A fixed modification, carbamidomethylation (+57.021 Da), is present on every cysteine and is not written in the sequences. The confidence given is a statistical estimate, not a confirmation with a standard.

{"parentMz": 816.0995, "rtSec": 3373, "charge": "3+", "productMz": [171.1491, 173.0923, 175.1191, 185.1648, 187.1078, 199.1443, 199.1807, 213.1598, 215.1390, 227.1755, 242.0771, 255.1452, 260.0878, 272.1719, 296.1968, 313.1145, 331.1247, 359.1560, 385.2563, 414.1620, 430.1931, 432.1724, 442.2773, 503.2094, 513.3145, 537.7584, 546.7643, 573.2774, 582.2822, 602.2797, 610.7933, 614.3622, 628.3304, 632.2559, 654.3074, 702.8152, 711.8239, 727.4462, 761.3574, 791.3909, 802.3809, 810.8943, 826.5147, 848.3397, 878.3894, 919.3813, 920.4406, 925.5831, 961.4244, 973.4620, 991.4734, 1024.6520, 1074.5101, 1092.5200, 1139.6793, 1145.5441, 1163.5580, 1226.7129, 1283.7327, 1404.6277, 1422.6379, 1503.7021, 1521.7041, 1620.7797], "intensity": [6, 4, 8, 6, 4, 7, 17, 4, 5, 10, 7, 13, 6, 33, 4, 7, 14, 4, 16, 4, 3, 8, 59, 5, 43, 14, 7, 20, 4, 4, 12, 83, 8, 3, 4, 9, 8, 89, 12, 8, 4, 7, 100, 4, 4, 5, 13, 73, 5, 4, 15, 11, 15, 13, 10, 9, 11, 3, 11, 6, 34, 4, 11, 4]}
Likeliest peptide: IIGTNEYEATAGSDVVVITAGLPR (confidence 0.99)
PTMs: none; Calculated mass: 2445.2751 Da; Error: +0.6 ppm; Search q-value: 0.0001; Observed mass: 2445.277 Da
Explained peaks: 171.1491 -> internal VV-CO | 173.0923 -> internal AT | 175.1191 -> y1 | 185.1648 -> internal VI-CO | 199.1443 -> internal VV | 199.1807 -> a2 | 213.1598 -> internal VI | 215.1390 -> internal IT | 227.1755 -> b2 | 242.0771 -> internal GSD-H2O | 255.1452 -> y2-NH3 | 260.0878 -> internal GSD | 272.1719 -> y2 | 331.1247 -> internal AGSD | 359.1560 -> internal GSDV | 385.2563 -> y3 | 442.2773 -> y4 | 513.3145 -> y5 | 614.3622 -> y6 | 628.3304 -> b6 | 727.4462 -> y7 | 791.3909 -> b7 | 826.5147 -> y8 | 920.4406 -> b8 | 925.5831 -> y9 | 973.4620 -> b9-H2O | 991.4734 -> b9 | 1024.6520 -> y10 | 1074.5101 -> b10-H2O | 1092.5200 -> b10 | 1139.6793 -> y11 | 1145.5441 -> b11-H2O | 1163.5580 -> b11 | 1226.7129 -> y12 | 1283.7327 -> y13 | 1404.6277 -> b14-H2O | 1422.6379 -> b14 | 1503.7021 -> b15-H2O | 1521.7041 -> b15 | 1620.7797 -> b16

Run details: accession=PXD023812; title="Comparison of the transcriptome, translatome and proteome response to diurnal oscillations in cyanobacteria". The sample was taken from Synechocystis sp. PCC 6803 substr. GT-I. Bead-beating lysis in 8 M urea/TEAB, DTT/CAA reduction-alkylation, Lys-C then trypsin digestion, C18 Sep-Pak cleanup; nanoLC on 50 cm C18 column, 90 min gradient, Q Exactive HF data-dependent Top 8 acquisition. Experimental condition: strain: PCC 6803 substrain GT-I; material: cells; medium: BG-11; setting: turbidostat photobioreactor, artificial day-night light regime, 7% CO2. The digest was prepared with trypsin. Acquisition details: instrument Q Exactive HF, fragmentation HCD.